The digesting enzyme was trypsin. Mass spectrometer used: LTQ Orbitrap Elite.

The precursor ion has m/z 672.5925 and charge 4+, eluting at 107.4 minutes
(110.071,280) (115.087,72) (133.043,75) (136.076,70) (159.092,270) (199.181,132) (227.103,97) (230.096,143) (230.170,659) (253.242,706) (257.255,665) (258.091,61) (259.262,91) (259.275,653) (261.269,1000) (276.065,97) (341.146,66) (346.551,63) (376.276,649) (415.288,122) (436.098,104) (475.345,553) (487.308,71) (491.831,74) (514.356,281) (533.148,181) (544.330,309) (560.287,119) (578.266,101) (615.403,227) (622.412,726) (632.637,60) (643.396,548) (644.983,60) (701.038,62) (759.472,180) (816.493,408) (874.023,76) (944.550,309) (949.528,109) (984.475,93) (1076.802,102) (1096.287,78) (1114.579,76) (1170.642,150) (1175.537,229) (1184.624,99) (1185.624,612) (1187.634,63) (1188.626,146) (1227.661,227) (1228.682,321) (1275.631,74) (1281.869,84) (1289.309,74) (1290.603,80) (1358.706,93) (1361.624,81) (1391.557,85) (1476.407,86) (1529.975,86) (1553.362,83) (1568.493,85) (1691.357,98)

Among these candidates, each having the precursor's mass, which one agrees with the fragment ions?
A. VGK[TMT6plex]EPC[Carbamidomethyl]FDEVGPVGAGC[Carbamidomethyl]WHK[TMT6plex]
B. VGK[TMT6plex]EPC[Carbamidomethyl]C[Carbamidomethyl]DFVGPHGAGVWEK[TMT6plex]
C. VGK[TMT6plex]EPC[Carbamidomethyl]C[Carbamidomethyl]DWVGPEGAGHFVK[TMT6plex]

(C)
b and y ions matched in the spectrum: 3 for A, 4 for B and 12 for C.

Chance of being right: 99%
Marked peaks: 110.071 -> Imm-H; 133.043 -> Imm-C(cam); 159.092 -> Imm-W; 230.170 -> cleaved tag; 341.146 -> int(GPEG); 376.276 -> y1; 436.098 -> int(C[Carbamidomethyl]C[Carbamidomethyl]D); 475.345 -> y2; 514.356 -> b3; 533.148 -> int(PC[Carbamidomethyl]C[Carbamidomethyl]D); 544.330 -> int(GK[TMT6plex]E); 615.403 -> a4; 622.412 -> y3; 643.396 -> b4; 759.472 -> y4; 816.493 -> y5; 944.550 -> y7; 1170.642 -> y9; 1175.537 -> b8; 1227.661 -> y10; 1361.624 -> b9